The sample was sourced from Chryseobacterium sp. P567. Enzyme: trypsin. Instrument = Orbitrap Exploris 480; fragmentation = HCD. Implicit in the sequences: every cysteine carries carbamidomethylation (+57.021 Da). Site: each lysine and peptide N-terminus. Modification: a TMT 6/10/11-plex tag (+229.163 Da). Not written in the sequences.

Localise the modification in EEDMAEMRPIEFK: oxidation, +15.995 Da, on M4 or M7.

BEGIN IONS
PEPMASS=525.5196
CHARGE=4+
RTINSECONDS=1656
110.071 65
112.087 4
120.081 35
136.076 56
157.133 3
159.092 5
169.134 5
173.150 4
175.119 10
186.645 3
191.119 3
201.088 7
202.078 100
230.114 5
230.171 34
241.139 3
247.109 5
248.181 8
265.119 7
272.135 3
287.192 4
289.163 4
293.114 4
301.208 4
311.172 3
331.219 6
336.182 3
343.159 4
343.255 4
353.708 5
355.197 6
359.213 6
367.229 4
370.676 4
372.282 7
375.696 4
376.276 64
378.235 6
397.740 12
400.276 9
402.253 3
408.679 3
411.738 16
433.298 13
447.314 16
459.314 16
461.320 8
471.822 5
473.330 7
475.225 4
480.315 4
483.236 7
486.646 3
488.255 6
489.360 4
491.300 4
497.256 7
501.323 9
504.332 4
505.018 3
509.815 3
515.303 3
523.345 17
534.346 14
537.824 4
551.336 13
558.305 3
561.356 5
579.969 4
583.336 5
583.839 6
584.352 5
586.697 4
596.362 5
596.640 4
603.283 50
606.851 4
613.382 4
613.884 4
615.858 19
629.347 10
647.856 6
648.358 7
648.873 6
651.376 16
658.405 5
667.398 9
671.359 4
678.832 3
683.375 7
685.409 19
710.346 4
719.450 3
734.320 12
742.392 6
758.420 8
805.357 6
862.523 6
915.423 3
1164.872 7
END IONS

Judged by y8²⁺ at 647.856, y9²⁺ at 683.375 and b4 at 734.320, the fit is to M7 and not to M4. So it is M7: EEDMAEM[+15.9949]RPIEFK.

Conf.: 99%
Fragment matches:
376.28  y1
523.35  y2
862.52  y5
509.82  y6²⁺
583.34  y7²⁺
647.86  y8²⁺
683.38  y9²⁺
359.21  b1
488.26  b2
603.28  b3
734.32  b4
805.36  b5
551.34  y7-CH4SO²⁺
615.86  y8-CH4SO²⁺
651.38  y9-CH4SO²⁺
331.22  a1
112.09  imm R-NH3
120.08  imm F
230.17  intact tag
583.84  y7²⁺ isotope
648.36  y8²⁺ isotope